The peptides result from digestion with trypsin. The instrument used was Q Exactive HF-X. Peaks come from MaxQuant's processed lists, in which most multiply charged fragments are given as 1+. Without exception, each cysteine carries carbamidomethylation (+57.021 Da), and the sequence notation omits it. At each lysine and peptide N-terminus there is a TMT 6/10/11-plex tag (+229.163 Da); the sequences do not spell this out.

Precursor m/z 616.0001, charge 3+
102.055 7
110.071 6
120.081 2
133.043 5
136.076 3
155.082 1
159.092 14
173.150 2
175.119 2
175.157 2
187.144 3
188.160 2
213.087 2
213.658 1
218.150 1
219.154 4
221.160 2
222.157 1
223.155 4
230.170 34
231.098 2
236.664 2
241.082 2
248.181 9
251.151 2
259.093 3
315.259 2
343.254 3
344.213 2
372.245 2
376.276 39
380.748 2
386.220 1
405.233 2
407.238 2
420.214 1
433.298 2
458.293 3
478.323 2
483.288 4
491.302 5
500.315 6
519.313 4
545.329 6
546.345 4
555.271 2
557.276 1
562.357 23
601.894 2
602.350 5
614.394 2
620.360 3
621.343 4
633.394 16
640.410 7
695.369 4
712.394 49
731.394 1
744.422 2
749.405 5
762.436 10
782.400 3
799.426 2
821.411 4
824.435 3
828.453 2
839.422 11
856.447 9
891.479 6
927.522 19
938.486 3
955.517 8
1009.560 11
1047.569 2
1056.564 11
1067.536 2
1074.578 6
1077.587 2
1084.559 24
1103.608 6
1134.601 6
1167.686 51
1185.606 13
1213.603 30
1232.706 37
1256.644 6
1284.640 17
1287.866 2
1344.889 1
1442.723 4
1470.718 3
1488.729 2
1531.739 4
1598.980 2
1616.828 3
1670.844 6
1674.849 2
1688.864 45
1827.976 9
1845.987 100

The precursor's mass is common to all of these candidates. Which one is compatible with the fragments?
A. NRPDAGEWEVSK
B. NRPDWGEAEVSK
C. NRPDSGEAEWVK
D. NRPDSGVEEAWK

D
The b and y ion matches total 7 for A, 7 for B, 9 for C and 17 for D.

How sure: confident, 99%
Peak annotations:
102.055,immonium E
159.092,immonium W
230.170,cleaved tag
344.213,b_1
376.276,y_1
420.214,b_6-NH3²⁺
483.288,b_2-NH3
500.315,b_2
545.329,y_2-NH3
562.357,y_2
633.394,y_3
695.369,b_4-NH3
712.394,b_4
744.422,y_4-H2O
762.436,y_4
782.400,b_5-NH3
799.426,b_5
828.453,a_6
839.422,b_6-NH3
856.447,b_6
891.479,y_5
927.522,a_7
938.486,b_7-NH3
955.517,b_7
1047.569,y_7
1056.564,a_8
1067.536,b_8-NH3
1084.559,b_8
1134.601,y_8
1185.606,a_9
1213.603,b_9
1256.644,a_10
1284.640,b_10
1442.723,a_11
1470.718,b_11
1845.987,precursor